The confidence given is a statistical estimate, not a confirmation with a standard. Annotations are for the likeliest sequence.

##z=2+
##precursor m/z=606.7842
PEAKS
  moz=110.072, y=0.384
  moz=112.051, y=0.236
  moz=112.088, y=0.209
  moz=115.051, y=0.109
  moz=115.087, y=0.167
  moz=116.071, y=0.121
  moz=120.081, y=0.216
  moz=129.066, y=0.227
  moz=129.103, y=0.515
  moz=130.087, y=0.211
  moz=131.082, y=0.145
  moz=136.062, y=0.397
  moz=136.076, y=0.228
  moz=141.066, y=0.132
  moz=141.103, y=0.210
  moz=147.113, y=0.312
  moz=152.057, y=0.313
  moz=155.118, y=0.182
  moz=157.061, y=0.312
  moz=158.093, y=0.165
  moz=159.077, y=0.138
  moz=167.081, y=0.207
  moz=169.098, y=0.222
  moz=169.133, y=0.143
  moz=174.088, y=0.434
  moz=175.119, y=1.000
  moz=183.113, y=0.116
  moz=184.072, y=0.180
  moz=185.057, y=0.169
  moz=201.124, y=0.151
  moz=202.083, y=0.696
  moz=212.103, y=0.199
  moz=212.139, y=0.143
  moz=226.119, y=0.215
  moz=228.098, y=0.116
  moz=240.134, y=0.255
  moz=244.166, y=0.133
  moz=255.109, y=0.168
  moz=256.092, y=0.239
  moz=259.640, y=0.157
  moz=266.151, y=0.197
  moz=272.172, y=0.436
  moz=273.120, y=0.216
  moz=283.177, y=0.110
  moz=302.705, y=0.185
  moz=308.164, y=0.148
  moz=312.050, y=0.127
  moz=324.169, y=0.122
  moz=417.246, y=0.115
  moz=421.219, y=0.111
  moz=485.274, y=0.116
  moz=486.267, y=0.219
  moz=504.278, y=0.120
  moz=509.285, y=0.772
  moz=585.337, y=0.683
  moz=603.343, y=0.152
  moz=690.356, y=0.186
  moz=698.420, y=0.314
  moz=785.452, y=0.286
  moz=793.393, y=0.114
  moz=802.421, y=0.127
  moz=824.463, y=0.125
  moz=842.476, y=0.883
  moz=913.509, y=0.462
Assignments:
175.119 → y1 +R
417.246 → y3 +IE
202.083 → b2 +NS
273.120 → b3 +A
158.093 → y1-NH3
486.267 → y4-H3PO4
585.337 → y5-H3PO4
698.420 → y6-H3PO4
785.452 → y7-H3PO4
842.476 → y8-H3PO4
913.509 → y9-H3PO4
184.072 → b2-H2O
185.057 → b2-NH3
255.109 → b3-H2O
256.092 → b3-NH3
174.088 → a2
112.088 → Imm-R-NH3
Candidate peptides: {"NSAGSIVS(+79.97)IER": "90%", "NSAGS(+79.97)IVSIER": "5%"}
Modified residues: phosphorylation on S8
Elemental formula: C46H82N15O21P
Theoretical neutral mass: 1211.5547 Da
Precursor mass error: -0.7 ppm
Matched intensity: 40%

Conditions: The sample was sourced from Neurospora crassa. The protease here was trypsin. The spectra were recorded on Q Exactive.